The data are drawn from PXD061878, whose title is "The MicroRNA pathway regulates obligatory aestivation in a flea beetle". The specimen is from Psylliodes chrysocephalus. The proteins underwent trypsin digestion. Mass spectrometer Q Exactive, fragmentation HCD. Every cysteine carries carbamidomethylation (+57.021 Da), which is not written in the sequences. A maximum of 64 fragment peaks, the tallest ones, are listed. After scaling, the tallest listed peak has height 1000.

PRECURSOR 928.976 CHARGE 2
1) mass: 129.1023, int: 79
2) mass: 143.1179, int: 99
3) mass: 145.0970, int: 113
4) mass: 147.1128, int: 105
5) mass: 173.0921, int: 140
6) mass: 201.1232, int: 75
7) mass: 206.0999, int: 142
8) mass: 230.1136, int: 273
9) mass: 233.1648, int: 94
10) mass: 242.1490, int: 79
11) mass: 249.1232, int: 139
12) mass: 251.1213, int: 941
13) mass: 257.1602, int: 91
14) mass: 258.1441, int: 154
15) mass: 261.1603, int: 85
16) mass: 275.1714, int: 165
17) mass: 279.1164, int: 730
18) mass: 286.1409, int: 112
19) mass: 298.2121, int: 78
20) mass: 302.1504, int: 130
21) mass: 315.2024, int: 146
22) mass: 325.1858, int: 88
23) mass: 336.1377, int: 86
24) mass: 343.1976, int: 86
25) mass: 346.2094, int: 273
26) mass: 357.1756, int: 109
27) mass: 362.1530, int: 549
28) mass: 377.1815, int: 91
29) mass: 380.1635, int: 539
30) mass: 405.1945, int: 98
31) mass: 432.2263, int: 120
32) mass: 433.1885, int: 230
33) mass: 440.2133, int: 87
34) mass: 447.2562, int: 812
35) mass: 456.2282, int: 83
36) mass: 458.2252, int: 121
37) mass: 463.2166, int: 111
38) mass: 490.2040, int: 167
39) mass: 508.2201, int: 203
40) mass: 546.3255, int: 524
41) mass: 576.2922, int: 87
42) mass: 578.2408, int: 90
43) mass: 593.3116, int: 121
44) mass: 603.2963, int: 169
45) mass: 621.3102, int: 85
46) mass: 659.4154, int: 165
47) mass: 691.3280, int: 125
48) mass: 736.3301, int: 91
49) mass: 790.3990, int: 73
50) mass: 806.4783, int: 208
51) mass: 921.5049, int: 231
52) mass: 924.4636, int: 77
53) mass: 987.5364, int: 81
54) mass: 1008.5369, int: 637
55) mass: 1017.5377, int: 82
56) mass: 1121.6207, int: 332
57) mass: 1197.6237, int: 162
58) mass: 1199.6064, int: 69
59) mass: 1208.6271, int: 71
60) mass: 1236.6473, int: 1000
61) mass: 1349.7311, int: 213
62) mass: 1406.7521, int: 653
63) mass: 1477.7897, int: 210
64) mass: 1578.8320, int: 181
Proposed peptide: MFTAGIDLSDFIVTAQK [99%]
PTMs: none
Formula: C84H133N19O26S
Theoretical neutral mass: 1855.9390 Da
Intensity explained: 83%
Bond coverage: 15 of 16
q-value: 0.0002
Protein match: Delta(3,5)-Delta(2,4)-dienoyl-CoA isomerase, mitochondrial (PSYICH_LOCUS7650, A0A9P0GBH5)
Protein positions: 45-61
Assigned peaks: y1-H2O at 129.1023; int TA-CO at 145.0970; y1 at 147.1128; int TA at 173.0921; int LS at 201.1232; int TAG at 230.1136; int FI-CO at 233.1648; int AGI at 242.1490; int FT at 249.1232; a2 at 251.1213; y2-H2O at 257.1602; y2-NH3 at 258.1441; int FI at 261.1603; y2 at 275.1714; b2 at 279.1164; int GID at 286.1409; int TAGI at 343.1976; y3 at 346.2094; int AGID at 357.1756; b3-H2O at 362.1530; int FTAG at 377.1815; b3 at 380.1635; b4-H2O at 433.1885; y4 at 447.2562; int LSDF at 463.2166; b5 at 508.2201; y5 at 546.3255; a6 at 593.3116; b6-H2O at 603.2963; b6 at 621.3102; y6 at 659.4154; b7 at 736.3301; y7 at 806.4783; y8 at 921.5049; y9 at 1008.5369; y10 at 1121.6207; y11 at 1236.6473; y12 at 1349.7311; y13 at 1406.7521; y14 at 1477.7897; y15 at 1578.8320